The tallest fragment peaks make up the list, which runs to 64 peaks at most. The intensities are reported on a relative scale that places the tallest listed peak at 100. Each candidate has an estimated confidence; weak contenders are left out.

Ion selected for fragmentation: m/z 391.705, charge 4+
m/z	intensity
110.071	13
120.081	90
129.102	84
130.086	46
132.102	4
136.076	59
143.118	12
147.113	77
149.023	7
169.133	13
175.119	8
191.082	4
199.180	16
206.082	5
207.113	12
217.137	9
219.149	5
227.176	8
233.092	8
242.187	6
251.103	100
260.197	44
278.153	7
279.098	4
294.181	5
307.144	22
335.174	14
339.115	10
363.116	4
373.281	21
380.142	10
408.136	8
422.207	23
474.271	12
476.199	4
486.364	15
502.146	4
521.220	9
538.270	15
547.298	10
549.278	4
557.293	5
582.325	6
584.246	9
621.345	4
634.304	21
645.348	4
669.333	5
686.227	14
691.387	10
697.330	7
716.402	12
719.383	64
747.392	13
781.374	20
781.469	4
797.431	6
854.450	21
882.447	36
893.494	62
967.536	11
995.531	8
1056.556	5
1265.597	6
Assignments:
* 110.07 = imm H
* 120.08 = imm F
* 129.10 = y1-H2O
* 130.09 = y1-NH3
* 136.08 = imm Y
* 143.12 = a2
* 147.11 = y1
* 278.15 = y2
* 335.17 = y3
* 422.21 = y4
* 582.33 = b6
* 584.25 = PGEHY internal
* 691.39 = a7
* 697.33 = PGEHYI internal
* 719.38 = b7
* 854.45 = a8
* 882.45 = b8
* 967.54 = a9
* 995.53 = b9
* 1265.60 = y11
Best candidate: GLKPGEHYIFSGMK
Assignment confidence: confident
PTMs: none | Elemental formula: C72H110N18O19S | Calculated monoisotopic mass: 1562.7915 Da

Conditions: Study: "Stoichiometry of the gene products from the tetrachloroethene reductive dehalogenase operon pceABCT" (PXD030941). Protease for the digest: trypsin. The instrument was Orbitrap Exploris 480.